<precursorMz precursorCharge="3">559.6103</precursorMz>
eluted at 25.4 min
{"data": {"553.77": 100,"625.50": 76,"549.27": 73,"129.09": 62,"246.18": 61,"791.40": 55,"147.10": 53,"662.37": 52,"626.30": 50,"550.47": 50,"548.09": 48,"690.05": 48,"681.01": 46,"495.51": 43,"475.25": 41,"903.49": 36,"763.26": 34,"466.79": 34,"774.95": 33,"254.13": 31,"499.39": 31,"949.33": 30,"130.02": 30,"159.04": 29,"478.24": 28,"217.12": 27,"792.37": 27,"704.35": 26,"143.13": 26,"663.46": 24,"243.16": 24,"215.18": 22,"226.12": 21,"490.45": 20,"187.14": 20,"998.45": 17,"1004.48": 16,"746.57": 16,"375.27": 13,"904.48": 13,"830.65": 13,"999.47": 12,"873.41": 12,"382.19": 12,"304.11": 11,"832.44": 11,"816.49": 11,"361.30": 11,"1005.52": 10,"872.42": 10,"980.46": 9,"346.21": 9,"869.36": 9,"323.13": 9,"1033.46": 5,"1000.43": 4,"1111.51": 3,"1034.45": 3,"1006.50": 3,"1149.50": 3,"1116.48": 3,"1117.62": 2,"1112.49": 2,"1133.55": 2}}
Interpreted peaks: y1 147.10; y2 246.18; y3 375.27; y4 478.24; y5 549.27; y6 662.37; y7 791.40; y9 1033.46; y11^2 625.50; y12^2 690.05; y13^2 746.57; y14^2 774.95; y1-H2O 129.09; b8-NH3 869.36; b9-NH3 998.45; b9-H2O^2 499.39; b10-NH3 1111.51; precursor-H2O^3 553.77; y6 13C 663.46; y7 13C 792.37; b9-NH3 13C 999.47; y9 13C 1034.45; b10-NH3 13C 1112.49
Best hit: QGLETDNKELACEVK
Assignment confidence: 0.99
Modifications: none
Monoisotopic mass: 1675.8087 Da
Precursor mass error: +0.2 ppm
Explained intensity: 48%
Bond coverage: 12 of 14
Organism: Mus musculus
Measured neutral mass: 1675.809 Da
Order not fixed by the main ion series: T5-D6, N7-K8

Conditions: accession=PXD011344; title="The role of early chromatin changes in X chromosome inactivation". Source organism: Mus musculus. Sample conditions: strain: TX1072 female embryonic stem cell line or derived clone; material: embryonic stem cell nuclear extract; extract: anti-FLAG immunoprecipitation, on-bead digest. For digestion, trypsin was used. Fragmentation by HCD; spectra measured on Orbitrap Fusion. Fragment masses are of low resolution, good to about 0.5 m/z.